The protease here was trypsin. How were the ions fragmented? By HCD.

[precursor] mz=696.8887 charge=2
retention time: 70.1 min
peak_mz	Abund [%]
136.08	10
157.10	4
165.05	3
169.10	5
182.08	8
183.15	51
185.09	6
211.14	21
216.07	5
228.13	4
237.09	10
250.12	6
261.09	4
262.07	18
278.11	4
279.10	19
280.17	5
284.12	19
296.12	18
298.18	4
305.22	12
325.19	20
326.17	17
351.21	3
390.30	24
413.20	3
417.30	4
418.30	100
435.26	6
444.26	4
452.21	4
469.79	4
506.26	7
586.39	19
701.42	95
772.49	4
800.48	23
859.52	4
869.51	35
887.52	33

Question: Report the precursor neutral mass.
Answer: 1391.763 Da, the result of (m/z minus 1.00728) times 2.

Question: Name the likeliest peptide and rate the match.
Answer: [+304.2071]-LPADVSPINY (prob. 99%)

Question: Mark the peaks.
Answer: 136.08 [imm Y] | 157.10 [int SP-CO] | 169.10 [int PA] | 182.08 [y1+] | 183.15 [int PI-CO] | 185.09 [int SP] | 211.14 [int PI] | 228.13 [int IN] | 278.11 [y2-H2O+] | 279.10 [y2-NH3+] | 280.17 [int SPI-H2O] | 284.12 [int PAD] | 296.12 [y2+] | 298.18 [int SPI] | 305.22 [whole tag] | 325.19 [int PIN] | 390.30 [a1+] | 418.30 [b1+] | 506.26 [y4+] | 586.39 [b3+] | 701.42 [b4+] | 772.49 [a5+] | 800.48 [b5+] | 859.52 [a6+] | 869.51 [b6-H2O+] | 887.52 [b6+]

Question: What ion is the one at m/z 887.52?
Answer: m/z 887.52 is labelled b6+, which refers to the first 6 residues (LPADVS), charge 1+.

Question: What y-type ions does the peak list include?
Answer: y1, y2 and y4.